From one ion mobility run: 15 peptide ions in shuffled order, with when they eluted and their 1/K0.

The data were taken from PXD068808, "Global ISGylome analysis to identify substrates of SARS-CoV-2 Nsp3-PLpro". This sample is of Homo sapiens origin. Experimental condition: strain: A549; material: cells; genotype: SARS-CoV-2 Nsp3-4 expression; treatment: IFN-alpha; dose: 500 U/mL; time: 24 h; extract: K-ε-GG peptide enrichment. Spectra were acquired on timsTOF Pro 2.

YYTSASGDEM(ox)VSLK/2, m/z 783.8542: 27.0 min, 1/K0 0.975
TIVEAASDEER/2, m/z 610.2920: 22.4 min, 1/K0 0.881
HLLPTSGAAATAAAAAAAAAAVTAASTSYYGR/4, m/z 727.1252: 51.7 min, 1/K0 1.012
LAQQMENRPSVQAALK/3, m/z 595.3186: 26.6 min, 1/K0 0.785
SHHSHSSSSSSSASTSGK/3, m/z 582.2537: 9.9 min, 1/K0 0.747
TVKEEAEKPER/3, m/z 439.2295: 13.2 min, 1/K0 0.763
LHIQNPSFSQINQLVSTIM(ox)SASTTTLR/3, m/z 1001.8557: 52.0 min, 1/K0 1.062
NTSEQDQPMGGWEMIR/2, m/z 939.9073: 38.1 min, 1/K0 1.040
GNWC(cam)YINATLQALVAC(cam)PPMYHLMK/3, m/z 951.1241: 54.8 min, 1/K0 1.017
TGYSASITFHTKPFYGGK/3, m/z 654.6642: 31.8 min, 1/K0 0.874
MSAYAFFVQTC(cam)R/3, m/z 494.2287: 41.7 min, 1/K0 0.777
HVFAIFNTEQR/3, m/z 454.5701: 34.1 min, 1/K0 0.750
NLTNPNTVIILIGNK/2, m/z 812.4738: 42.9 min, 1/K0 1.009
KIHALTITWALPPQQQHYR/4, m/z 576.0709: 35.6 min, 1/K0 0.838
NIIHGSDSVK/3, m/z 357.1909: 18.3 min, 1/K0 0.710